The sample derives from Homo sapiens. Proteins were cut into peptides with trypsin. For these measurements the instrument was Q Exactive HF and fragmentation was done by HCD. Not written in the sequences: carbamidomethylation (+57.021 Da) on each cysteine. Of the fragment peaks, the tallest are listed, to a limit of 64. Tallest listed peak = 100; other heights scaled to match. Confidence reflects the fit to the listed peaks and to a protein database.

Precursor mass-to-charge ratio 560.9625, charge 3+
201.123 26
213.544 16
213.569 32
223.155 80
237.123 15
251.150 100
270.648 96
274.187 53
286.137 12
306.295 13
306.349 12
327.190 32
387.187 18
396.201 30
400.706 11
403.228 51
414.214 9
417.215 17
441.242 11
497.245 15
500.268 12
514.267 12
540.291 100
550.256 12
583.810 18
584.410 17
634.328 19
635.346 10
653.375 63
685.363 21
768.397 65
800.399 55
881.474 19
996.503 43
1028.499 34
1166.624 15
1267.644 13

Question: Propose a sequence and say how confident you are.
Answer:
#1 HLYTK[Acetyl]DIDIHEVR: almost certain

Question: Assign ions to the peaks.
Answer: a2 223.155, b2 251.150, y4++ 270.648, y2 274.187, internal K[Acetyl]D 286.137, y5++ 327.190, internal TK[Acetyl]D 387.187, b3-H2O 396.201, b6++ 400.706, y3 403.228, b3 414.214, y7++ 441.242, b4-H2O 497.245, internal TK[Acetyl]DI 500.268, y4 540.291, y9++ 583.810, y10++ 634.328, y5 653.375, b5 685.363, y6 768.397, b6 800.399, y7 881.474, y8 996.503, b8 1028.499, y9 1166.624, y10 1267.644

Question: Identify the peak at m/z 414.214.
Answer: Peak m/z 414.214 -> b3: the first 3 residues (HLY), charge 1+.

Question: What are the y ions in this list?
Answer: y2, y3, y4, y5, y6, y7, y8, y9 and y10.

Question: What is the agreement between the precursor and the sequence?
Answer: Referenced to the computed m/z of 560.9616, the error is +1.5 ppm.

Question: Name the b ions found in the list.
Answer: b2, b3, b5, b6 and b8.